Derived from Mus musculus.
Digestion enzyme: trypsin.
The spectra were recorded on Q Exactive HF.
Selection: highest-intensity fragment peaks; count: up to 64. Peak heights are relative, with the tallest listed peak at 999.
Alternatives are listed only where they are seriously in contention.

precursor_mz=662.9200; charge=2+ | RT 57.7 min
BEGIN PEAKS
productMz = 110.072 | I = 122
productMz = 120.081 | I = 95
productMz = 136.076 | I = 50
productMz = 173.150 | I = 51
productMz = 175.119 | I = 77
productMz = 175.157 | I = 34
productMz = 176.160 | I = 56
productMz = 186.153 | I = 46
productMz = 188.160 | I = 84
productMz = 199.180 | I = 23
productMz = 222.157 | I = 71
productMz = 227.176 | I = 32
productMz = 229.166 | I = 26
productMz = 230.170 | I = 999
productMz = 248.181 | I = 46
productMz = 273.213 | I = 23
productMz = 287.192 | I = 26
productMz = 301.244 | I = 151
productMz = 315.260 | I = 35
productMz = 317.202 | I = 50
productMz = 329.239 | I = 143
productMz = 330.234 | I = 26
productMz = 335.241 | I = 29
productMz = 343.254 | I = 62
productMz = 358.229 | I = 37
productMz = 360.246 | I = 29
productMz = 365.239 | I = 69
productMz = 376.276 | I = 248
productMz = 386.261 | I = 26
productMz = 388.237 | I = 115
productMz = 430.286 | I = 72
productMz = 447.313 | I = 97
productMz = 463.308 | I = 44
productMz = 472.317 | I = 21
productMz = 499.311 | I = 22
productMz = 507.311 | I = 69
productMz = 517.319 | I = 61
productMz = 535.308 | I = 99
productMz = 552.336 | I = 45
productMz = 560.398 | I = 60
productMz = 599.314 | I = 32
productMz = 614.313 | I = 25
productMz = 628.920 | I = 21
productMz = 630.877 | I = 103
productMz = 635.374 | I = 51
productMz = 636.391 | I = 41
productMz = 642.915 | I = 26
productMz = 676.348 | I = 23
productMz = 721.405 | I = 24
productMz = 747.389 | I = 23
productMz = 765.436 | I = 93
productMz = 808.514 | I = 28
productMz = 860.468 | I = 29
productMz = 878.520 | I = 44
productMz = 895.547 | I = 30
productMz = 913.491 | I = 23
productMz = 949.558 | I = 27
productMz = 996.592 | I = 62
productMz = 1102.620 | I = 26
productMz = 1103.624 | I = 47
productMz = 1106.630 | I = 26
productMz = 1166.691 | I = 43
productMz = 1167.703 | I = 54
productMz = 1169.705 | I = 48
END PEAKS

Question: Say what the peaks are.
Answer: 376.276 y1 +K(tmt), 447.313 y2 +A, 560.398 y3 +L, 808.514 y5 +FT, 895.547 y6 +S, 996.592 y7 +T, 329.239 b1 +(tmt)-V, 430.286 b2 +T, 517.319 b3 +S, 765.436 b5 +FT, 878.520 b6 +L, 949.558 b7 +A, 499.311 b3-H2O, 301.244 a1, 120.081 immonium F, 230.170 cleaved tag

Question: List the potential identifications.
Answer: (tmt)-VTSFTLAK(tmt) [0.99]

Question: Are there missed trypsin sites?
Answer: Missed sites: 0.